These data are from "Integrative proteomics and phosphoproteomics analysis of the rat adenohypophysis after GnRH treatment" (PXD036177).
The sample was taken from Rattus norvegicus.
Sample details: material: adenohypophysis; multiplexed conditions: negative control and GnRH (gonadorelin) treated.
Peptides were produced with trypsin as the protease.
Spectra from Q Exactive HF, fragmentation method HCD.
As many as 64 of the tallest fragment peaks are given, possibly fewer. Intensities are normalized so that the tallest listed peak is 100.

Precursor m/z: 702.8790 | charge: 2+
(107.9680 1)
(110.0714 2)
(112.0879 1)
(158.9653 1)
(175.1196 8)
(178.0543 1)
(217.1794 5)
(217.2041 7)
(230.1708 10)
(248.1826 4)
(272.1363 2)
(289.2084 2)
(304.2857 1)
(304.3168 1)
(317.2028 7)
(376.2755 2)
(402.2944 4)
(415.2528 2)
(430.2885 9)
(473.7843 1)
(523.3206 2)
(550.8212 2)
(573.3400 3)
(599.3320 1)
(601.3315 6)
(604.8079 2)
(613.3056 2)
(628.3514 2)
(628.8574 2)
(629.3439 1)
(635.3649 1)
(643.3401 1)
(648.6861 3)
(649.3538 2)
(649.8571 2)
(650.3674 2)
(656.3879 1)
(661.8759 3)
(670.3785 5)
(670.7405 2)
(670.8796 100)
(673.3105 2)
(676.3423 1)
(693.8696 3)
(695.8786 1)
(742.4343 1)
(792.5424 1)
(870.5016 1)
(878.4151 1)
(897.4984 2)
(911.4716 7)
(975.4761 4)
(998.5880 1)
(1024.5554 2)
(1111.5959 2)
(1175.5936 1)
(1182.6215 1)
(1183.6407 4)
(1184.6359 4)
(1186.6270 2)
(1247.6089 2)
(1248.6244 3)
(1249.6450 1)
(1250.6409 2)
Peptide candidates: {"(tmt)-SLPSQQM(ox)VNR": "high"}
PTMs: a TMT 6/10/11-plex tag on the N-terminus and oxidation on M7
Elemental formula: C55[13C]4H102N17[15N]O19S
Monoisotopic mass: 1403.7394 Da
Explained intensity: 61%
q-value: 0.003
Peak annotations: precursor-CH4SO++ 670.8796 | tag ion 230.1708 | b2 430.2885 | y1 175.1196 | b1 317.2028 | y8-CH4SO 911.4716 | y8 975.4761 | a2 402.2944 | precursor-H2O++ 693.8696 | y2-NH3 272.1363 | y9-CH4SO 1024.5554 | a1 289.2084 | y5-CH4SO 599.3320 | b5 742.4343 | y7 878.4151 | Imm-R-NH3 112.0879 | b6 870.5016